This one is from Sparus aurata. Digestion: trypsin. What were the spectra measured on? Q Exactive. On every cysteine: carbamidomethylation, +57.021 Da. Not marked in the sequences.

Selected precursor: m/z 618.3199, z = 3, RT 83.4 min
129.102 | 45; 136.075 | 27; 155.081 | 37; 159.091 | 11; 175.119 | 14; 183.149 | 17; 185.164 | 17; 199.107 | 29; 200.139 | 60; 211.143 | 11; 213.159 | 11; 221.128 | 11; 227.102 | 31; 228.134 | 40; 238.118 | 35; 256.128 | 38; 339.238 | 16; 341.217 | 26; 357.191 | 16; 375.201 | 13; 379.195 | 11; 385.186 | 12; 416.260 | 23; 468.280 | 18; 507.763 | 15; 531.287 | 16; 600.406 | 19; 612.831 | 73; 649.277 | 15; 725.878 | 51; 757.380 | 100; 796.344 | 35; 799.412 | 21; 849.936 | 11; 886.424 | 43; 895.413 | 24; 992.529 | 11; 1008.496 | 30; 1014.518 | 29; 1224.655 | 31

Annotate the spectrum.
y1+ +R at 175.119, y3+ +LQ at 416.260, y4+ +D at 531.287, y6+ +PE at 757.380, y6++ at 379.195, y7+ +E at 886.424, y8+ +K at 1014.518, y8++ at 507.763, y10+ +PL at 1224.655, y10++ at 612.831, y12++ +PE at 725.878, y13++ +F at 799.412, y14++ +T at 849.936, b2+ +GP at 155.081, b3+ +T at 256.128, b3-H2O+ at 238.118, b4-H2O+ at 385.186, a3+ at 228.134, internal PL-CO at 183.149, internal PT at 199.107, internal PL at 211.143, internal PE at 227.102, internal PLK at 339.238, internal EPLK at 468.280

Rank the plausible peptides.
GPTFPEPLKEPEDLQR (0.99)

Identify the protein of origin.
Uroporphyrinogen decarboxylase (UROD, A0A671WWX7), residues 120 to 135.